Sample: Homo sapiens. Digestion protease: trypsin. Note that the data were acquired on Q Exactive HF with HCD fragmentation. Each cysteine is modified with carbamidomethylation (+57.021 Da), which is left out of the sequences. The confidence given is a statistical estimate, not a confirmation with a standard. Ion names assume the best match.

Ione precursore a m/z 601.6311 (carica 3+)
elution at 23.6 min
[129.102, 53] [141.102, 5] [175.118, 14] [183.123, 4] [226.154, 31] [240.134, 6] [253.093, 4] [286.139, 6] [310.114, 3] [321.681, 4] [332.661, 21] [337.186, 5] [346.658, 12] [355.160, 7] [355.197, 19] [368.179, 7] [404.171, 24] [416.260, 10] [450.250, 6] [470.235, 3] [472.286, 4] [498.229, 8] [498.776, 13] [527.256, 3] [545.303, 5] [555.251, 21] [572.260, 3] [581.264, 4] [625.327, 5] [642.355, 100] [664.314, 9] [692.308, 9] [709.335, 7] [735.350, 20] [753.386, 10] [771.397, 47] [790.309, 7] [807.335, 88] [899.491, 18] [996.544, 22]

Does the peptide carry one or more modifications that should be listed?
Yes. The peptide carries the following: an acetaldehyde adduct on the N-terminus.

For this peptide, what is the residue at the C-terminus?
Arginine, written R.

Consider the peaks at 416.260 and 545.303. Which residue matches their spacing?
Spacing 129.043 -> glutamate (E), residue mass 129.043.

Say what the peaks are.
y(1) 175.118 | b(1) 183.123 | internal-PK 226.154 | internal-HD 253.093 | internal-GHD 310.114 | y(5)++ 321.681 | internal-PKE-H2O 337.186 | b(6)++ 346.658 | internal-PEQ 355.160 | internal-PKE 355.197 | b(7)++ 404.171 | y(3) 416.260 | y(7)++ 450.250 | a(4) 470.235 | b(4) 498.229 | y(8)++ 498.776 | a(5) 527.256 | y(4) 545.303 | b(5) 555.251 | b(10)-H2O++ 572.260 | b(10)++ 581.264 | y(5)-NH3 625.327 | y(5) 642.355 | a(6) 664.314 | b(6) 692.308 | y(12)-NH3++ 709.335 | y(6)-H2O 753.386 | y(6) 771.397 | b(7)-NH3 790.309 | b(7) 807.335 | y(7) 899.491 | y(8) 996.544

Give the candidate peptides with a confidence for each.
(+26)-RGEEGHDPKEPEQLR [0.85]